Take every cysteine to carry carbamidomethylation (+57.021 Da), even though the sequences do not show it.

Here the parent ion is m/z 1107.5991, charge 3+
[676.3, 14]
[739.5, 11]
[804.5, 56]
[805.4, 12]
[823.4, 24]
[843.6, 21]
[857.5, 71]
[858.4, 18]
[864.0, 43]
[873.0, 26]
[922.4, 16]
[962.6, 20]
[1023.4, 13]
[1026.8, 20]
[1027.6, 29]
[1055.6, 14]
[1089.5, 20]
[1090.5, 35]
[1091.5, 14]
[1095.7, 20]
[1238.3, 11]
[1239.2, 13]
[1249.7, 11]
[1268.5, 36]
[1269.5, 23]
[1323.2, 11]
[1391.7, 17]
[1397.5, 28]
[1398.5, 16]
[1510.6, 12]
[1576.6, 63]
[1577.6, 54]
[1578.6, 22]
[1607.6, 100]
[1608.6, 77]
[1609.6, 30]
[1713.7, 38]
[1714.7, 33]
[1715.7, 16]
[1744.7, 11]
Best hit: LNSVQSSER(+6.02)PLFLVHPIEGSTTVFHSLASR(+6.02)
Chance of being right: 90%
Modified residues: a heavy SILAC label on R9 and a heavy SILAC label on R30 | Error: +1.2 ppm | Matched intensity: 78% | Backbone bonds with an ion: 11 of 29 | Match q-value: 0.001 | Protein match: Fatty acid synthase (FASN, P49327) | Residues: 2234-2263
Ions assigned:
| m/z | ion |
|---|---|
| 676.3 | y6 |
| 823.4 | y7 |
| 1023.4 | y9 |
| 1268.5 | y12 |
| 1397.5 | y13 |
| 1510.6 | y14 |
| 1607.6 | y15 |
| 804.5 | y15++ |
| 1744.7 | y16 |
| 873.0 | y16++ |
| 1238.3 | y22++ |
| 1576.6 | b14 |
| 1713.7 | b15 |
| 857.5 | b15++ |
| 962.6 | b17++ |
| 1026.8 | b18++ |
| 1055.6 | b19++ |
| 1249.7 | b23++ |
| 1323.2 | b24++ |
| 1391.7 | b25++ |
| 864.0 | y16-H2O++ |
| 739.5 | b13++ or y20+++ |
| 922.4 | y8 or y17++ |
| 1269.5 | y12 isotope |
| 1398.5 | y13 isotope |
| 1577.6 | b14 isotope |
| 1608.6 | y15 isotope |
| 1714.7 | b15 isotope |

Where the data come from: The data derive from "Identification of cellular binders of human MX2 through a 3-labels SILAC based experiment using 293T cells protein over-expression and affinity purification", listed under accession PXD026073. The sample analysed here came from Homo sapiens. Sample details: strain: 293T; material: cell lysate; extract: streptavidin affinity purification. For digestion, trypsin was used. Note that the instrument was LTQ Orbitrap Velos. Expect fragment mass errors of up to 0.5 m/z.